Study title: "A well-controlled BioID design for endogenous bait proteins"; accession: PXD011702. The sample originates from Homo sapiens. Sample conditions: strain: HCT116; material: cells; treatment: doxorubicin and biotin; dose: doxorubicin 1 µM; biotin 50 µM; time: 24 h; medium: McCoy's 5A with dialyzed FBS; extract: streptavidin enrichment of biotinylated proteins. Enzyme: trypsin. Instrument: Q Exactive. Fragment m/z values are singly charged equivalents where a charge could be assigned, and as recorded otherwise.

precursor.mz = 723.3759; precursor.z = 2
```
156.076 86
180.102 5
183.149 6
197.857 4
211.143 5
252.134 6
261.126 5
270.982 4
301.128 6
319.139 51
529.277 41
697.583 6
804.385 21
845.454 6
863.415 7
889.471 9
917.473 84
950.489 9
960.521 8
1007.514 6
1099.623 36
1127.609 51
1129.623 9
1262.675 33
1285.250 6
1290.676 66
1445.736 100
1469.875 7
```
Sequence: EREEFLIPIYH
Match confidence: 80%
Next best: -
Observed mass: 1444.737 Da
Peak assignments:
```
156.076 86 [y1+]
180.102 5 [?]
183.149 6 [internal-IP-CO]
197.857 4 [?]
211.143 5 [internal-IP]
252.134 6 [?]
261.126 5 [?]
270.982 4 [?]
301.128 6 [y2-H2O+]
319.139 51 [y2+]
529.277 41 [y4+]
697.583 6 [?]
804.385 21 [b6+]
845.454 6 [?]
863.415 7 [?]
889.471 9 [a7+]
917.473 84 [b7+]
950.489 9 [?]
960.521 8 [?]
1007.514 6 [?]
1099.623 36 [?]
1127.609 51 [b9+]
1129.623 9 [?]
1262.675 33 [a10+]
1285.250 6 [?]
1290.676 66 [b10+]
1445.736 100 [parent+]
1469.875 7 [?]
```